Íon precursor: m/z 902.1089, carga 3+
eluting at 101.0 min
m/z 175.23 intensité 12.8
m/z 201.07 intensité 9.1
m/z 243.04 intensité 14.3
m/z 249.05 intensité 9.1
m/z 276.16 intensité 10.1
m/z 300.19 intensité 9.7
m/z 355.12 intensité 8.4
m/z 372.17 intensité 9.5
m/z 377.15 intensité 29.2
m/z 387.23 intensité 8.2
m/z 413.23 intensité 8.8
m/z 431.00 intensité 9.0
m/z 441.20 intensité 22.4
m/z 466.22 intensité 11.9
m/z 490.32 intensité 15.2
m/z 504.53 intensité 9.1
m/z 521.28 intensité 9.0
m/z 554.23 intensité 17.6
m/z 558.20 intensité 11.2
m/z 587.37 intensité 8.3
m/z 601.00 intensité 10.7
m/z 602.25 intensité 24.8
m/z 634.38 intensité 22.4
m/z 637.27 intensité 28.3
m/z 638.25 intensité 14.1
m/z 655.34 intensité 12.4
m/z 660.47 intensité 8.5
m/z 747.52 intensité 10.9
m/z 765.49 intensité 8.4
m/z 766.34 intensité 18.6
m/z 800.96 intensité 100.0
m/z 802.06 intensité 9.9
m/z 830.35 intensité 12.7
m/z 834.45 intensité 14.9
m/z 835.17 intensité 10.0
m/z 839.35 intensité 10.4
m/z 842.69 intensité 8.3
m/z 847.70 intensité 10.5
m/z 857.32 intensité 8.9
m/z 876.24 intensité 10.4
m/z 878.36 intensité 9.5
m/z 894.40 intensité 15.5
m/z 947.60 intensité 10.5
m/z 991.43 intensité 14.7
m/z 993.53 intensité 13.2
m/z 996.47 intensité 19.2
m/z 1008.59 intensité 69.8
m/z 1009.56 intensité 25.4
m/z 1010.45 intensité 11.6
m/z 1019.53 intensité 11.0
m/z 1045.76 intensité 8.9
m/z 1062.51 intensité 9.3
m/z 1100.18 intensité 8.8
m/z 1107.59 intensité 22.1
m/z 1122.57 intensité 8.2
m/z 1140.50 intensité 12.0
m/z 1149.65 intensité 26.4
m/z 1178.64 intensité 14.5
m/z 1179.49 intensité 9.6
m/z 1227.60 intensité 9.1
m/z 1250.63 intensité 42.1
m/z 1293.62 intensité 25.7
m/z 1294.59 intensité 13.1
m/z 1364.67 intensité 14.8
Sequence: SSYGAGELLDFSLADAVNQEFLTTR
Posterior probability: 99%
Mods: none
Precursor mass error: +0.8 ppm
Explained intensity: 42%
Backbone bonds with an ion: 16 of 24
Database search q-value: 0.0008
Source protein: Desmin (DES, P17661)
Location: 81-105
Order not shown by the fragments: S1-A5, G6-L8, L22-T23, T24-R25
Interpreted peaks: {"y1 or b2": 175.23, "y2": 276.16, "y3 or b4-H2O": 377.15, "b5": 466.22, "y4": 490.32, "y5": 637.27, "y5 isotope": 638.25, "b8": 765.49, "y6": 766.34, "b9": 878.36, "y7": 894.40, "y8-NH3": 991.43, "b10": 993.53, "y8": 1008.59, "y8 isotope": 1009.56, "y9": 1107.59, "b11-H2O": 1122.57, "b11": 1140.50, "y10": 1178.64, "y10 isotope": 1179.49, "b12": 1227.60, "y11": 1293.62, "y11 isotope": 1294.59, "y12": 1364.67}

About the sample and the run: The sample was sourced from Homo sapiens. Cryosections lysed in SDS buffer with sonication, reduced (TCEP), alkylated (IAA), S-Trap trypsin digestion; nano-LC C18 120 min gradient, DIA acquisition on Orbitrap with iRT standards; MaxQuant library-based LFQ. The sample: material: skeletal muscle biopsy; clinical group: healthy (no neuromuscular disorder); extract: whole tissue protein lysate, tryptic digest. Digestion protease: trypsin. Spectra were acquired by HCD fragmentation; the instrument was Orbitrap Fusion Lumos. Fragments were measured at unit resolution, so match them within 0.5 m/z.